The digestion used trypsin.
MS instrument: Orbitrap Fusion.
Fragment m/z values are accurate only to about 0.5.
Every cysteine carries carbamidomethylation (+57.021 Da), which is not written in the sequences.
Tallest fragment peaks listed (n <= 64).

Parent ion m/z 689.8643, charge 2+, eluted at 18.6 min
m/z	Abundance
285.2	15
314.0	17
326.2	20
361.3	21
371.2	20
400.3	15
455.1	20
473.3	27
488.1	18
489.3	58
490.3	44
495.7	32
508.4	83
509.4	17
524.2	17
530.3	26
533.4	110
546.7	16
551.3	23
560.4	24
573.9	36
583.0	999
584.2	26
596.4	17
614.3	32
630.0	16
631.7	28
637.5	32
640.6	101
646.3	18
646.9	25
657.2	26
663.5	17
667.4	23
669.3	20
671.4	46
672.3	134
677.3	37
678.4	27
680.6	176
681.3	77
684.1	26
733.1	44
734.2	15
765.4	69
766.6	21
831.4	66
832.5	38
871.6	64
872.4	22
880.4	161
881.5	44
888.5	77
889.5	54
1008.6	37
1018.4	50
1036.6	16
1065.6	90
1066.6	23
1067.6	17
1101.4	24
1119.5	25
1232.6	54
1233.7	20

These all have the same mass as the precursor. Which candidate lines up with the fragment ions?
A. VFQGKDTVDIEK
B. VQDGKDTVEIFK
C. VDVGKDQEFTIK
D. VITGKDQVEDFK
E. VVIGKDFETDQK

VDVGKDQEFTIK, option C.

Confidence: 99%
Assigned peaks:
mz,ion
583.0,y10++
680.6,prec-H2O++
880.4,y7
533.4,y9++
640.6,y11++
1065.6,y9
508.4,y4
765.4,y6
871.6,b8
1232.6,b11
1018.4,b9
881.5,y7 isotope
1008.6,y8
614.3,b6
637.5,y5
1119.5,b10
1066.6,y9 isotope
872.4,b8 isotope
766.6,y6 isotope
361.3,y3
371.2,b4
1233.7,b11 isotope
509.4,y4 isotope